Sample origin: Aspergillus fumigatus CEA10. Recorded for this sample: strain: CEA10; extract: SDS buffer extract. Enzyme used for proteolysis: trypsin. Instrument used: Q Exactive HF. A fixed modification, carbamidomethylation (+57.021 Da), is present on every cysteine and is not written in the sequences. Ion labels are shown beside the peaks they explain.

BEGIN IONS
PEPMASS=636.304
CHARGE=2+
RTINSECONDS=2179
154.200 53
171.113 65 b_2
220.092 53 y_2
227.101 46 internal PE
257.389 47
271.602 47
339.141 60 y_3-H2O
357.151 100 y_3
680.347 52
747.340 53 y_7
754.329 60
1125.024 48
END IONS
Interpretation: LGQPEFGSVHSN
P(correct): 90%
Chemical formula: C55H82N16O19; Monoisotopic mass: 1270.5942 Da; Share of listed intensity explained: 55%; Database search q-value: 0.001; From protein: Acetyl-CoA carboxylase (CUT6, A0A9P8NP38); Organism: Aspergillus fumigatus; Observed mass: 1270.593 Da